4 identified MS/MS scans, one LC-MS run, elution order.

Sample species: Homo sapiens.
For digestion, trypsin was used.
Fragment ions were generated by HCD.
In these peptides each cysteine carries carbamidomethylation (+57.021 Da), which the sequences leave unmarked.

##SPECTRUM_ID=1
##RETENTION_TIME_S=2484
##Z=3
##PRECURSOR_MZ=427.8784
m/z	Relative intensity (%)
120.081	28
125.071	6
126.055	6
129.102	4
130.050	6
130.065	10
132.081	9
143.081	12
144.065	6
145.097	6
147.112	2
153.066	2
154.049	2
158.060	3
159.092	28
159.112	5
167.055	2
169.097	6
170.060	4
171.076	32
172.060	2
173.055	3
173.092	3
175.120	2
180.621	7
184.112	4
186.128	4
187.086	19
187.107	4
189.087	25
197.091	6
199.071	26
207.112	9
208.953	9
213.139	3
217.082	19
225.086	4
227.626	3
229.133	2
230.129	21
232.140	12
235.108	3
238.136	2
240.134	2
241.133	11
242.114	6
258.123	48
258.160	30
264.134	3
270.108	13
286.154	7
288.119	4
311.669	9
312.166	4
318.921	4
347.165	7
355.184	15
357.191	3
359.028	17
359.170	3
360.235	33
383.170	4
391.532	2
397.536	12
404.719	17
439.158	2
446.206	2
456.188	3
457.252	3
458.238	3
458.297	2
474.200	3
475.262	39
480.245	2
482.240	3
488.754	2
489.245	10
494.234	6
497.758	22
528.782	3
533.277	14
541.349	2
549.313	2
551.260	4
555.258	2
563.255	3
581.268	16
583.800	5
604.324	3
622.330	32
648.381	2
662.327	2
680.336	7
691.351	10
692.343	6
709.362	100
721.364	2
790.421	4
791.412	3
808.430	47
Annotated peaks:
imm(F): 120.081
y1-18: 129.102
internal-TA-28: 145.097
y1: 147.112
imm(W): 159.092
internal-VS-28: 159.112
internal-VS-18: 169.097
internal-DG: 173.055
internal-TA: 173.092
y3(2+): 180.621
internal-VS: 187.107
a2: 189.087
b2-18: 199.071
internal-SF-28: 207.112
b2: 217.082
internal-AW-28: 230.129
internal-SF: 235.108
y4(2+): 238.136
internal-AW: 258.123
internal-WV-28: 258.160
b3-18: 270.108
internal-WV: 286.154
b3: 288.119
y5(2+): 311.669
y6(2+): 355.184
internal-AWV: 357.191
internal-TAW: 359.170
y3: 360.235
y7(2+): 404.719
a4: 446.206
b4-18: 456.188
y4-18: 457.252
y4-17: 458.238
b4: 474.200
y4: 475.262
y8-18(2+): 488.754
y8-17(2+): 489.245
y8(2+): 497.758
y9(2+): 533.277
b5-18: 555.258
y10(2+): 583.800
y5-18: 604.324
y5: 622.330
y6-18: 691.351
y6: 709.362
y7-18: 790.421
y7: 808.430
Rank 1: N[+0.9840]TAWVSFDGRK
Confidence: 0.99
Alternative assignments: none close
Monoisotopic mass: 1280.6150 Da | Error: -1.2 ppm | Protein match: NAD kinase (NADK, O95544) | Position in protein: 376-386 | Species: Homo sapiens

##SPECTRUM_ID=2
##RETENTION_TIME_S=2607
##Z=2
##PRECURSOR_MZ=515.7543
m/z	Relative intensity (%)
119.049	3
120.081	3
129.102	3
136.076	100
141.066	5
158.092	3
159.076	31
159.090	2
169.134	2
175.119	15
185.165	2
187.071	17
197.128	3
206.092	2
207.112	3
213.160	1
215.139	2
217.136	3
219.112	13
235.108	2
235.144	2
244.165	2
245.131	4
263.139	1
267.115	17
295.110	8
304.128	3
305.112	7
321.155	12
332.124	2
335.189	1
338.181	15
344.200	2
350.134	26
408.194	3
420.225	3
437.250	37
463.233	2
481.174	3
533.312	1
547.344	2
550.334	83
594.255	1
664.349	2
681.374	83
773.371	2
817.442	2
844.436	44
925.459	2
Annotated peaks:
imm(Y): 136.076
y1-17: 158.092
a2: 159.076
y1: 175.119
internal-LV-28: 185.165
b2: 187.071
internal-AY-28: 207.112
internal-LV: 213.160
internal-ML-28: 217.136
internal-AY: 235.108
internal-VY-28: 235.144
internal-ML: 245.131
internal-VY: 263.139
internal-YM-28: 267.115
internal-YM: 295.110
y2-17: 321.155
b3-18: 332.124
y2: 338.181
internal-MLV: 344.200
b3: 350.134
internal-YML: 408.194
y3-17: 420.225
y3: 437.250
b4: 481.174
y4-17: 533.312
y4: 550.334
b5: 594.255
y5-17: 664.349
y5: 681.374
y6: 844.436
Rank 1: N[+0.9840]AYMLVYR
Confidence: 0.99
Alternative assignments: none close
Monoisotopic mass: 1029.4954 Da | Error: -1.3 ppm | Protein match: Ubiquitin carboxyl-terminal hydrolase 48 (USP48, Q86UV5) | Position in protein: 412-419 | Species: Homo sapiens

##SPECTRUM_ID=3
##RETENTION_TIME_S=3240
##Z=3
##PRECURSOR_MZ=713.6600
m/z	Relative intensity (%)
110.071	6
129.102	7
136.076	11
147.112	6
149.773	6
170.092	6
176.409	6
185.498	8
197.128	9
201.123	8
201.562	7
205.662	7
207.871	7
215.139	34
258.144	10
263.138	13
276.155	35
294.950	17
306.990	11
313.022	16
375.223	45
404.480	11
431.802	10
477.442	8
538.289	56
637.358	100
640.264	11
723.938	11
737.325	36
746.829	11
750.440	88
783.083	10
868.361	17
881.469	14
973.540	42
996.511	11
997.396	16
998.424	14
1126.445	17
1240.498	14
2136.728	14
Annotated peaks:
imm(H): 110.071
y1-18: 129.102
imm(Y): 136.076
y1: 147.112
a2: 215.139
y2-18: 258.144
internal-VY: 263.138
y2: 276.155
y3: 375.223
y4: 538.289
y5: 637.358
y6: 750.440
y7: 881.469
y8: 996.511
b10-18: 1240.498
Rank 1: ELCTHLMEEN[+0.9840]MIVYVEK
Confidence: 0.90
Alternative assignments: none close
Monoisotopic mass: 2137.9734 Da | Error: -7.1 ppm | Protein match: NAD kinase (NADK, O95544) | Position in protein: 124-140 | Species: Homo sapiens

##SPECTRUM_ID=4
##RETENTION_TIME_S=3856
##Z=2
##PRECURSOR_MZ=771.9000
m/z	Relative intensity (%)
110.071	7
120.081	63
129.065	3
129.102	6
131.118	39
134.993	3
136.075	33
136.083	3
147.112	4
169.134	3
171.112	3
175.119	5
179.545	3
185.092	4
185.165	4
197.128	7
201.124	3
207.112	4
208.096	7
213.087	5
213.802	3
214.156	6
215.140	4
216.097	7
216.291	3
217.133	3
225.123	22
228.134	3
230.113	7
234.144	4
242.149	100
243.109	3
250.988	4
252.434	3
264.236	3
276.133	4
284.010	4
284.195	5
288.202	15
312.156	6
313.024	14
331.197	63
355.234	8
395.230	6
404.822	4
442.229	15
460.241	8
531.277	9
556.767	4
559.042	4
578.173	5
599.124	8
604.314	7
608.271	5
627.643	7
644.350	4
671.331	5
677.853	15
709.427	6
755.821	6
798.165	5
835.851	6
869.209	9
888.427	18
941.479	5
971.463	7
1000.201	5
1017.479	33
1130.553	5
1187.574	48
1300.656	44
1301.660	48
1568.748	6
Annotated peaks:
y1-18: 129.102
y1: 147.112
internal-LG: 171.112
internal-PS: 185.092
a2: 214.156
b2-17: 225.123
y2: 234.144
b2: 242.149
internal-LGI: 284.195
y3: 331.197
b3: 355.234
b4-17: 395.230
y4-18: 442.229
y4: 460.241
y5: 531.277
y10-18(2+): 556.767
y6: 644.350
y8: 888.427
y9: 1017.479
y10: 1130.553
y11: 1187.574
y12: 1300.656
y12 isotope: 1301.660
Rank 1: LQLGIEEDLAEPSK at M+1
Confidence: 0.90
Alternative assignments: none close
Monoisotopic mass: 1540.7985 Da | Protein match: Ubiquitin carboxyl-terminal hydrolase 48 (USP48, Q86UV5) | Position in protein: 382-395 | Species: Homo sapiens